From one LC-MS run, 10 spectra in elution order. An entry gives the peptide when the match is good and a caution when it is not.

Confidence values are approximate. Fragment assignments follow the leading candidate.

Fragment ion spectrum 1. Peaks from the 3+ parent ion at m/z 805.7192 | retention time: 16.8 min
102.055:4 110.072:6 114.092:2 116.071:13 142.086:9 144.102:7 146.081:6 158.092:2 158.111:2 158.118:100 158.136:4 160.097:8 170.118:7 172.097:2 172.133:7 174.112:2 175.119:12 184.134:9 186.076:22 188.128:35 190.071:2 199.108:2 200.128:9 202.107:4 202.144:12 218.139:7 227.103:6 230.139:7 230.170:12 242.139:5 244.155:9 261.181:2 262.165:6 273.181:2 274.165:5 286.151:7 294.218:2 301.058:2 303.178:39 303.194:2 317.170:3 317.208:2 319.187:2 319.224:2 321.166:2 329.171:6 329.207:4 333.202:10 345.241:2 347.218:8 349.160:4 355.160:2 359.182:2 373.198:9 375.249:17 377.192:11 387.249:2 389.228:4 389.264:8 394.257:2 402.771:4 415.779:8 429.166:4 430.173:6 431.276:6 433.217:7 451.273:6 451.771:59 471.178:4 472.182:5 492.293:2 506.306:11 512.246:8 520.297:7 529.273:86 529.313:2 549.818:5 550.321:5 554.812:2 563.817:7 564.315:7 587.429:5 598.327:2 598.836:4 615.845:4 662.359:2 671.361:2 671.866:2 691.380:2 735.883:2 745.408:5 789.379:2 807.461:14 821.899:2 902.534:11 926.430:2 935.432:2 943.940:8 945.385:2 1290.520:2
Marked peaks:
175.119 y1 +R
303.178 y2 +Q
529.273 y4 +PE
945.385 y8
587.429 b1 +[TMT6plex]-K[TMT6plex]
294.218 b1(2+)
394.257 b3(2+) +E[Methyl]G
902.534 b4 +D
451.771 b4(2+)
520.297 b5(2+) +H
563.817 b6(2+) +S
671.361 b8(2+) +SQ
735.883 b9(2+) +E
821.899 b11(2+) +GD
943.940 b13(2+) +ED
158.092 y1-NH3
286.151 y2-NH3
512.246 y4-NH3
554.812 b6-H2O(2+)
598.327 b7-H2O(2+)
662.359 b8-H2O(2+)
935.432 b13-NH3(2+)
355.160 internal PEQ
102.055 imm(E)
110.072 imm(H)
230.170 whole tag
564.315 b6(2+) isotope
671.866 b8(2+) isotope
Peptide candidates:
#1 [TMT6plex]-K[TMT6plex]E[Methyl]GDHSSQEGDEDPEQR | favoured
#2 [TMT6plex]-K[TMT6plex]EGD[Methyl]HSSQEGDEDPEQR | outside chance
Same sequence; the site is what is uncertain.
Observed mass: 2414.136 Da

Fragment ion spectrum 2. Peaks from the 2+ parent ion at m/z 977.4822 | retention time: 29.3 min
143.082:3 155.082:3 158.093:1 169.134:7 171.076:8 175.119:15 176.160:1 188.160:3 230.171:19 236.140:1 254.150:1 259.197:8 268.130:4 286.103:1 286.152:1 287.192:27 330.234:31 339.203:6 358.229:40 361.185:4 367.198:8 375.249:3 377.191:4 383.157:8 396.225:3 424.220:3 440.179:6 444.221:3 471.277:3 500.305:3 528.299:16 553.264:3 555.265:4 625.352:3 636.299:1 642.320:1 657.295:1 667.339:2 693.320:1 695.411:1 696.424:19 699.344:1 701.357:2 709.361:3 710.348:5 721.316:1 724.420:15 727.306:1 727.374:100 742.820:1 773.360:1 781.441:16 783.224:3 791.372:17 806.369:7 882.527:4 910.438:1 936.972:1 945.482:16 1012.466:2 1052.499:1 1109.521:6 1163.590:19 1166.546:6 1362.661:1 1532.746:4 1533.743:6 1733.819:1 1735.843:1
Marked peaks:
175.119 y1 +R
361.185 y3 +GE
791.372 y7
287.192 b1 +[TMT6plex]-G
358.229 b2 +A
471.277 b3 +P[Oxidation]
528.299 b4 +G
625.352 b5 +P
724.420 b6 +V
781.441 b7 +G
1163.590 b11
158.093 y1-NH3
286.152 y2-H2O
444.221 y4-CH4SO
727.374 y7-CH4SO
773.360 y7-H2O
1012.466 y10-CH4SO
1109.521 y11-CH4SO
1166.546 y12-CH4SO
1362.661 y14-CH4SO
259.197 a1
330.234 a2
500.305 a4
696.424 a6
945.482 p-CH4SO(2+)
143.082 internal P[Oxidation]G-CO
155.082 internal GP
171.076 internal P[Oxidation]G
254.150 internal GPV
268.130 internal P[Oxidation]GP
286.103 internal P[Oxidation]GD
367.198 internal P[Oxidation]GPV
383.157 internal PP[Oxidation]GD
424.220 internal P[Oxidation]GPVG
230.171 whole tag
Peptide candidates:
#1 [TMT6plex]-GAP[Oxidation]GPVGPP[Oxidation]GDP[Oxidation]GLM[Oxidation]GER | favoured
Observed mass: 1952.950 Da

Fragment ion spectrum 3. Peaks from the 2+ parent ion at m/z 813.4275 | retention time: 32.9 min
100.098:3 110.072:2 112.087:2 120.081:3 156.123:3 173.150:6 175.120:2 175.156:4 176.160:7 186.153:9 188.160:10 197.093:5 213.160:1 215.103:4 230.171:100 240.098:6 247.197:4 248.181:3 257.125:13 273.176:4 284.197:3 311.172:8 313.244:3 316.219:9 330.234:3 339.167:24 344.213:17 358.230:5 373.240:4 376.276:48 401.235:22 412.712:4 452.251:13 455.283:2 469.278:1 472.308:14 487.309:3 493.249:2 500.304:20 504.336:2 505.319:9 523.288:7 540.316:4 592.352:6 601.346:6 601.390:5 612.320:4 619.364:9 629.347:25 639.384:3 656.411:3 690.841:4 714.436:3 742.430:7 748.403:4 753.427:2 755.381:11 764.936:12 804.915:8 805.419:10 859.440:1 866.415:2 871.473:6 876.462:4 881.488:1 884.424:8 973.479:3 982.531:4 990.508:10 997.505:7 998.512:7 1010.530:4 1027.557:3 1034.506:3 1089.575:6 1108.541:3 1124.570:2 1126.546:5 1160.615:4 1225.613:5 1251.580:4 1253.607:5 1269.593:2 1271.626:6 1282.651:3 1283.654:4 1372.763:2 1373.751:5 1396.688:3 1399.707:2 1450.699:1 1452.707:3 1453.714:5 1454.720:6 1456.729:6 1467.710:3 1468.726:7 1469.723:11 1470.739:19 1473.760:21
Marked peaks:
376.276 y1 +K[TMT6plex]
505.319 y2 +E
592.352 y3 +S
755.381 y4 +M[Dioxidation]
884.424 y5 +E
997.505 y6 +I
1126.546 y7 +E
1225.613 y8 +V
1282.651 y9 +G
344.213 b1 +[TMT6plex]-N
401.235 b2 +G
500.304 b3 +V
629.347 b4 +E
742.430 b5 +I
871.473 b6 +E
1034.506 b7 +M[Dioxidation]
487.309 y2-H2O
866.415 y5-H2O
1108.541 y7-H2O
612.320 b4-NH3
316.219 a1
373.240 a2
472.308 a3
714.436 a5
804.915 p-NH3(2+)
230.171 whole tag
805.419 p-NH3(2+) isotope
998.512 y6 isotope
1283.654 y9 isotope
Peptide candidates:
#1 [TMT6plex]-NGVEIEM[Dioxidation]SEK[TMT6plex] | probable
Modifications: a TMT 6/10/11-plex tag on the N-terminus, dioxidation on M7 and a TMT 6/10/11-plex tag on K10; Explained intensity: 51%; Observed mass: 1624.840 Da

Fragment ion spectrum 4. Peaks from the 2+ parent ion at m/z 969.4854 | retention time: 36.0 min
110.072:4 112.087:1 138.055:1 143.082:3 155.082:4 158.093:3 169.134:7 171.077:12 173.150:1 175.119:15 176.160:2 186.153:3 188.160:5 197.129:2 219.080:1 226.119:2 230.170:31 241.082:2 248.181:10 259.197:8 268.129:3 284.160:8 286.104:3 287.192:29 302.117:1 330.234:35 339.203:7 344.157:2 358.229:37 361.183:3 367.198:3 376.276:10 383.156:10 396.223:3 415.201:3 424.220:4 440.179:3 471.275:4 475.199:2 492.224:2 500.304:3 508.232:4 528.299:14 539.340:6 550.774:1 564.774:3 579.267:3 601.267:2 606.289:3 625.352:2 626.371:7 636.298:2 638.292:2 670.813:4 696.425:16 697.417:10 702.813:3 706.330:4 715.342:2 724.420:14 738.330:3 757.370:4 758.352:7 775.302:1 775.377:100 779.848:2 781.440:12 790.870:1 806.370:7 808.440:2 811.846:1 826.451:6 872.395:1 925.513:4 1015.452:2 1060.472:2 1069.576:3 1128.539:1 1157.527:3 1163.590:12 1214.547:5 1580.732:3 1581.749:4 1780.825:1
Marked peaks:
175.119 y1 +R
361.183 y3 +GE
492.224 y4 +M
775.377 y7 +P[Oxidation]GL
1060.472 y10 +P[Oxidation]GD
1157.527 y11 +P
579.267 y11(2+)
1214.547 y12 +G
1580.732 y16
790.870 y16(2+)
287.192 b1 +[TMT6plex]-G
358.229 b2 +A
471.275 b3 +P[Oxidation]
528.299 b4 +G
625.352 b5 +P
724.420 b6 +V
781.440 b7 +G
1163.590 b11
158.093 y1-NH3
344.157 y3-NH3
475.199 y4-NH3
757.370 y7-H2O
758.352 y7-NH3
872.395 y8-H2O
259.197 a1
330.234 a2
500.304 a4
696.425 a6
143.082 internal P[Oxidation]G-CO
155.082 internal GP
169.134 internal PV-CO
171.077 internal P[Oxidation]G
197.129 internal PV
268.129 internal P[Oxidation]GP
284.160 internal P[Oxidation]GL
286.104 internal P[Oxidation]GD
367.198 internal P[Oxidation]GPV
383.156 internal PP[Oxidation]GD
415.201 internal P[Oxidation]GLM
424.220 internal P[Oxidation]GPVG
601.267 internal P[Oxidation]GLMGE
112.087 imm(R-NH3)
230.170 whole tag
Peptide candidates:
#1 [TMT6plex]-GAP[Oxidation]GPVGPP[Oxidation]GDP[Oxidation]GLMGER | favoured
Observed mass: 1936.956 Da

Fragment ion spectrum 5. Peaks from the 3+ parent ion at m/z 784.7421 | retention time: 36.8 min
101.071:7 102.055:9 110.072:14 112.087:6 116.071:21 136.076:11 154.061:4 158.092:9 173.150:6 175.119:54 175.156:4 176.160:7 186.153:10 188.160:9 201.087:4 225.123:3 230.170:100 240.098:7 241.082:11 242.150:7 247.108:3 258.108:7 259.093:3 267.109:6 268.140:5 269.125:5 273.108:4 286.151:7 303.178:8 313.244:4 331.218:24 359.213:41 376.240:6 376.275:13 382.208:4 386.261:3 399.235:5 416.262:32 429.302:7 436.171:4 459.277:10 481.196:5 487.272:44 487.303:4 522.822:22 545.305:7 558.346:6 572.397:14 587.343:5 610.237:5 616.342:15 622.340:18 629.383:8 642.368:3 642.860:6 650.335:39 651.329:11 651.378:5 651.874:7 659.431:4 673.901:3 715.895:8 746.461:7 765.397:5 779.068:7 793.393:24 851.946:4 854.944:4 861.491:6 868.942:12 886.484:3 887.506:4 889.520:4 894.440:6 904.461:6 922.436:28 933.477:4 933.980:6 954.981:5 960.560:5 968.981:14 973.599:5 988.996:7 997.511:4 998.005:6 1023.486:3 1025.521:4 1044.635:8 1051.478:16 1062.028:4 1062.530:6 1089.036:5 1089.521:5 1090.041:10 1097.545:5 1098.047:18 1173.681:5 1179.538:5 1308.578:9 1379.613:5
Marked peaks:
175.119 y1 +R
303.178 y2 +Q
416.262 y3 +L
545.305 y4 +E
616.342 y5 +A
973.599 y6 +K[TMT6plex]
487.303 y6(2+)
1044.635 y7 +A
522.822 y7(2+)
1173.681 y8 +E
587.343 y8(2+)
651.378 y9(2+) +Q
715.895 y10(2+) +E
851.946 y12(2+) +E[Methyl]E
933.477 y13(2+) +Y
997.511 y14(2+) +Q
359.213 b1 +[TMT6plex]-E
487.272 b2 +Q
650.335 b3 +Y
793.393 b4 +E[Methyl]
922.436 b5 +E
1051.478 b6 +E
1179.538 b7 +Q
1308.578 b8 +E
1379.613 b9 +A
868.942 b10(2+) +K[TMT6plex]
904.461 b11(2+) +A
968.981 b12(2+) +E
1025.521 b13(2+) +L
158.092 y1-NH3
286.151 y2-NH3
399.235 y3-NH3
642.368 y9-H2O(2+)
642.860 y9-NH3(2+)
988.996 y14-NH3(2+)
331.218 a1
459.277 a2
622.340 a3
765.397 a4
894.440 a5
1023.486 a6
779.068 p-NH3(3+)
201.087 internal EA
240.098 internal EQ-H2O
241.082 internal EE-H2O
242.150 internal LQ
258.108 internal EQ
259.093 internal EE
273.108 internal E[Methyl]E
429.302 internal AK[TMT6plex]
436.171 internal YE[Methyl]E
558.346 internal EAK[TMT6plex]
629.383 internal EAK[TMT6plex]A
101.071 imm(Q)
102.055 imm(E)
112.087 imm(R-NH3)
136.076 imm(Y)
230.170 whole tag
933.980 y13(2+) isotope
998.005 y14(2+) isotope
Peptide candidates:
#1 [TMT6plex]-EQYE[Methyl]EEQEAK[TMT6plex]AELQR | probable
Modifications: a TMT 6/10/11-plex tag on the N-terminus, methylation on E4 and a TMT 6/10/11-plex tag on K10; Explained intensity: 74%; Observed mass: 2351.204 Da

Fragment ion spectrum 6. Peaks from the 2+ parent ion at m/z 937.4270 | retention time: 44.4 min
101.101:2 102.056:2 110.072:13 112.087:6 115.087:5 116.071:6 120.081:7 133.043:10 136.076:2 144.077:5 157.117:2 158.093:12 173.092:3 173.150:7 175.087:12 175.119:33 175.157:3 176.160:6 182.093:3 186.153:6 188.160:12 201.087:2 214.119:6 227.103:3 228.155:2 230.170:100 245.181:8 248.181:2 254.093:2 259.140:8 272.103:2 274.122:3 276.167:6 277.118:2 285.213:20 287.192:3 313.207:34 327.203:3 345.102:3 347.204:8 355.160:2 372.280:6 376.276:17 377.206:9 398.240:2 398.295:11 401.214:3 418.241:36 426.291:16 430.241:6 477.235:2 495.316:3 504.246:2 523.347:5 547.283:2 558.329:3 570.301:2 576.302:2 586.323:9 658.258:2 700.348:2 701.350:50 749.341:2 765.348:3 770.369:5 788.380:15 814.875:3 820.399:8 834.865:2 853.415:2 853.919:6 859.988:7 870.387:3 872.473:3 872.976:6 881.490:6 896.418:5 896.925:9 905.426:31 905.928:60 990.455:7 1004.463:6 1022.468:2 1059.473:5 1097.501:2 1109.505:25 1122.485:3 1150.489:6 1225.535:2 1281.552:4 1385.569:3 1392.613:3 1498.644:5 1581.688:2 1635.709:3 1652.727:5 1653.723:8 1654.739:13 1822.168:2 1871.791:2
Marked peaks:
175.119 y1 +R
276.167 y2 +T
347.204 y3 +A
418.241 y4 +A
547.283 y5 +E
820.399 y7 +C[Carbamidomethyl]I
1022.468 y8 +W[Oxidation]
1109.505 y9 +S
377.206 b1 +[TMT6plex]-M[Oxidation]
765.348 b4 +LC[Carbamidomethyl]D
158.093 y1-NH3
259.140 y2-NH3
401.214 y4-NH3
1004.463 y8-H2O
426.291 b2-CH4SO
586.323 b3-CH4SO
701.350 b4-CH4SO
788.380 b5-CH4SO
990.455 b6-CH4SO
1150.489 b7-CH4SO
1392.613 b9-CH4SO
905.426 p-CH4SO(2+)
102.056 imm(E)
112.087 imm(R-NH3)
133.043 imm(C(cam))
230.170 whole tag
905.928 p-CH4SO(2+) isotope
Peptide candidates:
#1 [TMT6plex]-M[Oxidation]LC[Carbamidomethyl]DSW[Oxidation]C[Carbamidomethyl]IEAATR | probable
Modifications: a TMT 6/10/11-plex tag on the N-terminus, oxidation on M1, carbamidomethylation on C3, oxidation on W6 and carbamidomethylation on C7; Explained intensity: 56%; Observed mass: 1872.839 Da

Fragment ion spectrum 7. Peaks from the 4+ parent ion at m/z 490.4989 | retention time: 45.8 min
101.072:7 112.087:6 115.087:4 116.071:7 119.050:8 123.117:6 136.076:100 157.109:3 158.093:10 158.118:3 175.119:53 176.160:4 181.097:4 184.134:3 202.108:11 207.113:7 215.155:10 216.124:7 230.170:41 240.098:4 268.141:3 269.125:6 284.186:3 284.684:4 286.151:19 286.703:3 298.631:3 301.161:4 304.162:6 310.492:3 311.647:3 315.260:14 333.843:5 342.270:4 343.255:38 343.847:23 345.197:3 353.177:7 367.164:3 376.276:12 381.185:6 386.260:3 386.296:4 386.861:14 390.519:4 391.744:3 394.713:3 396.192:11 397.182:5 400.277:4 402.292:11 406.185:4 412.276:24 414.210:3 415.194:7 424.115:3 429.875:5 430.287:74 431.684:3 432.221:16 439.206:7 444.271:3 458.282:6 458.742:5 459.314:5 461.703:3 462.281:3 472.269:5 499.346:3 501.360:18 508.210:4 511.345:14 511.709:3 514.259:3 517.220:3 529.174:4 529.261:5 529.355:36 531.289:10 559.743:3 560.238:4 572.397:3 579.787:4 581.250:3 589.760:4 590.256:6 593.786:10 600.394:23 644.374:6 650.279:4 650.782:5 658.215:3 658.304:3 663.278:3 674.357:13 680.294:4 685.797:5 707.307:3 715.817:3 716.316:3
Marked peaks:
175.119 y1 +R
304.162 y2 +E
432.221 y3 +Q
531.289 y4 +V
644.374 y5 +L
406.185 y6(2+) +E[Cation:Ca]
680.294 y10(2+)
715.817 y11(2+) +A
343.255 b1 +[TMT6plex]-I
430.287 b2 +S
529.355 b3 +V
600.394 b4 +A
157.109 y1-H2O
158.093 y1-NH3
286.151 y2-H2O
414.210 y3-H2O
415.194 y3-NH3
514.259 y4-NH3
397.182 y6-H2O(2+)
461.703 y7-H2O(2+)
589.760 y9-H2O(2+)
590.256 y9-NH3(2+)
707.307 y11-NH3(2+)
412.276 b2-H2O
511.345 b3-H2O
315.260 a1
402.292 a2
501.360 a3
572.397 a4
508.210 internal E[Cation:Ca]LVQ
101.072 imm(Q)
112.087 imm(R-NH3)
136.076 imm(Y)
230.170 whole tag
716.316 y11(2+) isotope
Peptide candidates:
#1 [TMT6plex]-ISVAYQQEELVQER + a calcium ion in place of two protons (+37.947 Da) (site open) | probable
Observed mass: 1957.966 Da

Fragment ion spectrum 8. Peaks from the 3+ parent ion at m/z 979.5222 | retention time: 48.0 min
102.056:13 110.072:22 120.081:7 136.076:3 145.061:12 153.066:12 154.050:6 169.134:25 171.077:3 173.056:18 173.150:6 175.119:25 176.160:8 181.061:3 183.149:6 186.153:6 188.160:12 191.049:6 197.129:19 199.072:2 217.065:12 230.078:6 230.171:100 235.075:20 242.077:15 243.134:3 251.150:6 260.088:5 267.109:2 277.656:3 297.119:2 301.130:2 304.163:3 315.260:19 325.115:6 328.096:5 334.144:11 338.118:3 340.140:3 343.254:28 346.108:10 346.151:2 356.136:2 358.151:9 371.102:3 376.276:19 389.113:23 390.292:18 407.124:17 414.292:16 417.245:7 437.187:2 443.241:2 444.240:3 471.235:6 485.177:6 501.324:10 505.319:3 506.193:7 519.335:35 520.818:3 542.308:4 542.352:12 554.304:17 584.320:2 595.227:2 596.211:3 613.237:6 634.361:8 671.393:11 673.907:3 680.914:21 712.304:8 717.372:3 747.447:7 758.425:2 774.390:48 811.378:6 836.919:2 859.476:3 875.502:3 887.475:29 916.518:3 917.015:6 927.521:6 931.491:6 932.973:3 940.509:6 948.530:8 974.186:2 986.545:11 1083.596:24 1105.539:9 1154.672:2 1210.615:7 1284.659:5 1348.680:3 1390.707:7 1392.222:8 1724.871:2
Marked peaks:
376.276 y1 +K[TMT6plex]
519.335 y2 +E[Methyl]
634.361 y3 +D
747.447 y4 +L
875.502 y5 +Q
680.914 y7(2+) +K[TMT6plex]Q
916.518 y11(2+)
343.254 b1 +[TMT6plex]-L
414.292 b2 +A
542.352 b3 +Q
671.393 b4 +E
758.425 b5 +S
859.476 b6 +T
1105.539 b8 +MD
501.324 y2-H2O
986.545 y6-NH3
315.260 a1
102.056 imm(E)
230.171 whole tag
917.015 y11(2+) isotope
Peptide candidates:
#1 [TMT6plex]-LAQESTMDVE[Methyl]NDK[TMT6plex]QQLDE[Methyl]K[TMT6plex] | favoured
#2 [TMT6plex]-LAQESTMDVEND[Methyl]K[TMT6plex]QQLDE[Methyl]K[TMT6plex] | outside chance
Same sequence; the site is what is uncertain.
Observed mass: 2935.545 Da

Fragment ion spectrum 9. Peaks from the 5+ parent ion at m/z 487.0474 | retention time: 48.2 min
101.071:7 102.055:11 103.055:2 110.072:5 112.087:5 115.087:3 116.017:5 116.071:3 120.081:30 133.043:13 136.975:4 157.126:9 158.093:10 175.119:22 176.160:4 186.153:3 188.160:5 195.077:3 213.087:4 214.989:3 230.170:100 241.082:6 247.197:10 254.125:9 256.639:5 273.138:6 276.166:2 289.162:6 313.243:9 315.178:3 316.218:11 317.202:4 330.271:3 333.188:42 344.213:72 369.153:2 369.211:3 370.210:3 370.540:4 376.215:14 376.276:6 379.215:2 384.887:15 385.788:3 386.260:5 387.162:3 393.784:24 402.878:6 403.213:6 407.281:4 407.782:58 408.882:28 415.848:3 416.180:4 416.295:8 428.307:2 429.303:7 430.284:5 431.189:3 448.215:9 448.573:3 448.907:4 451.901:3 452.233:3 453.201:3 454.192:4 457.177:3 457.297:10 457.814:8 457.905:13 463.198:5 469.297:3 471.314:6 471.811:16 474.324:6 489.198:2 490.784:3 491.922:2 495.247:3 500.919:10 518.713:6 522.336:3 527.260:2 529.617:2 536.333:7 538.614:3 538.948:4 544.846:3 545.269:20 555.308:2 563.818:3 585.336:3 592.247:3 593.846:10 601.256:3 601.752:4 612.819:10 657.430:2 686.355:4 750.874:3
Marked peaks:
175.119 y1 +R
276.166 y2 +T
333.188 y3 +G
448.215 y4 +D
545.269 y5 +P
273.138 y5(2+)
344.213 b1 +[TMT6plex]-N
457.297 b2 +L
407.782 b3(2+) +K[TMT6plex]
471.811 b4(2+) +Q
536.333 b5(2+) +E
612.819 b6(2+) +D[Cation:Ca]
686.355 b7(2+) +F
750.874 b8(2+) +E
158.093 y1-NH3
315.178 y3-H2O
431.189 y4-NH3
527.260 y5-H2O
316.218 a1
429.303 a2
101.071 imm(Q)
102.055 imm(E)
112.087 imm(R-NH3)
120.081 imm(F)
133.043 imm(C(cam))
230.170 whole tag
Peptide candidates:
#1 [TMT6plex]-NLK[TMT6plex]QEDFELLC[Carbamidomethyl]PDGTR plus a calcium ion in place of two protons (+37.947 Da), site not determined | probable
Observed mass: 2430.201 Da

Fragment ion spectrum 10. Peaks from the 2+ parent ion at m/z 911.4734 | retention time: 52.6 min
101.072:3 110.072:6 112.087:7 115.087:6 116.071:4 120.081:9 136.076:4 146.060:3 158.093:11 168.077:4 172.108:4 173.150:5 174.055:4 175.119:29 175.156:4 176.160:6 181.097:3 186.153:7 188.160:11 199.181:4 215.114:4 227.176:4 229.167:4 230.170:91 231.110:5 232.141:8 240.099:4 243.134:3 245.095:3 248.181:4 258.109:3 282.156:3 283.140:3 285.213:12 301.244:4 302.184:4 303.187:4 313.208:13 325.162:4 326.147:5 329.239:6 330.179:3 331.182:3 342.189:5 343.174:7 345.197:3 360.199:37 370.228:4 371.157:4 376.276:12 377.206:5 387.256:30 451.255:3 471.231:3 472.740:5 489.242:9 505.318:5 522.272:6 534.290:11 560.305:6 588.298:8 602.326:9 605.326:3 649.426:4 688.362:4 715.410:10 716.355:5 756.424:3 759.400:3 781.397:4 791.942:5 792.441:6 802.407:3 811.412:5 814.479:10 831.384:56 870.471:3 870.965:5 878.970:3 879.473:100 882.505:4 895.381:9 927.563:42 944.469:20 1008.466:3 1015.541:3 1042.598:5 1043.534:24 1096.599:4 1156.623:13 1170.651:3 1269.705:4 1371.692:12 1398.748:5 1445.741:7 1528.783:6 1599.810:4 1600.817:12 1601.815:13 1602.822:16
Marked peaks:
175.119 y1 +R
232.141 y2 +G
360.199 y3 +Q
489.242 y4 +E
602.326 y5 +L
715.410 y6 +L
814.479 y7 +V
927.563 y8 +I
1042.598 y9 +D
1170.651 y10 +Q
1445.741 y12 +GW[Dioxidation]
377.206 b1 +[TMT6plex]-M[Oxidation]
895.381 b5
1008.466 b6 +I
158.093 y1-NH3
215.114 y2-NH3
342.189 y3-H2O
343.174 y3-NH3
471.231 y4-H2O
1371.692 y11-NH3
370.228 b2-CH4SO
588.298 b3-CH4SO
716.355 b4-CH4SO
831.384 b5-CH4SO
944.469 b6-CH4SO
1043.534 b7-CH4SO
1156.623 b8-CH4SO
1269.705 b9-CH4SO
1398.748 b10-CH4SO
879.473 p-CH4SO(2+)
101.072 imm(Q)
112.087 imm(R-NH3)
230.170 whole tag
Peptide candidates:
#1 [TMT6plex]-M[Oxidation]GW[Dioxidation]QDIVLLEQGR | probable
Modifications: a TMT 6/10/11-plex tag on the N-terminus, oxidation on M1 and dioxidation on W3; Explained intensity: 60%; Observed mass: 1820.932 Da

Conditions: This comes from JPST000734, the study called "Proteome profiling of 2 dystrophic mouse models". Biological source: Mus musculus. Conditions of this sample: strain: C57BL/6 background; material: tibialis anterior muscle; health: mixed: healthy and Duchenne muscular dystrophy models; time: 16 weeks of age; multiplexed genotypes: wild type, mdx, mdx52 (3 mice each); fraction: IEF fraction 37. Digest: trypsin. The instrument in this experiment was Q Exactive; ions were fragmented by HCD.